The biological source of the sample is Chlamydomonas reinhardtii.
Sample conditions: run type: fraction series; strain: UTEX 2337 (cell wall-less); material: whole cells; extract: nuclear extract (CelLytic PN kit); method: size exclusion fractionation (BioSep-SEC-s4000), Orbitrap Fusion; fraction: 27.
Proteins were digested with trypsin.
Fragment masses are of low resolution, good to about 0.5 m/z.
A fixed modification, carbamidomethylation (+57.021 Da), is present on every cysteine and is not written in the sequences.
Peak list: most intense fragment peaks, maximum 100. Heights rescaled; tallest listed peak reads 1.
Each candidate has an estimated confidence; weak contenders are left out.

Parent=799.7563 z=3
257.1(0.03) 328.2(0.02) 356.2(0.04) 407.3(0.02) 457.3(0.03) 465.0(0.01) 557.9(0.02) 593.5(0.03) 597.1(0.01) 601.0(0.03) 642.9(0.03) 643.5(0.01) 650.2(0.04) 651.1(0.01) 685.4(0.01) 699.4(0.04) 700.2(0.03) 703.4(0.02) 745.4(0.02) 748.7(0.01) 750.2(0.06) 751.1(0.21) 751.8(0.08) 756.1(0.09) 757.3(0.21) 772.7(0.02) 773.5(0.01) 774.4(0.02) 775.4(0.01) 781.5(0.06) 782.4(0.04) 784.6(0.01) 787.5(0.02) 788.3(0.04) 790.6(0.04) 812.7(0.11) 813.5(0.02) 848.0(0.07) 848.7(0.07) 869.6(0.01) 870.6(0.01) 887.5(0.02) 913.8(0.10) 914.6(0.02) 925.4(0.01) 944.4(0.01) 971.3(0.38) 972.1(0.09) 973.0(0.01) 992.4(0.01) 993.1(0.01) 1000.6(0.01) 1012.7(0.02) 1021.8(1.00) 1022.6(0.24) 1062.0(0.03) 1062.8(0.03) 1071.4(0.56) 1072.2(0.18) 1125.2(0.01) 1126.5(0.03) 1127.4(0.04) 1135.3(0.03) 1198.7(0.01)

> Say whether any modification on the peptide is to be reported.
Nope.

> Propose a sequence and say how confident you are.
* GAQVTDMAIIIVAADDGVRPQTR, 99%

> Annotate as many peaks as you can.
257.1 -> b3+, 356.2 -> b4+, 457.3 -> b5+, 593.5 -> y11++, 699.4 -> y13++, 751.1 -> y21-H2O+++, 756.1 -> y14++, 757.3 -> b8-NH3+ or y21+++, 774.4 -> b8+, 775.4 -> b8+ isotope, 812.7 -> y15++ or b17-H2O++, 848.0 -> y16++, 913.8 -> y17++, 971.3 -> y18++, 1012.7 -> y19-H2O++, 1021.8 -> y19++, 1071.4 -> y20++, 1135.3 -> y21++

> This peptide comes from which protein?
Translation initiation factor IF-2, chloroplastic (CHLRE_07g341850v5, A0A2K3DKN2), residues 512 to 534.

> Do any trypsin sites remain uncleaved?
Zero missed sites.

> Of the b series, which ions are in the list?
b3, b4, b5 and b8.

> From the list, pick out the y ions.
y11, y13, y14, y16, y17, y18, y19, y20 and y21.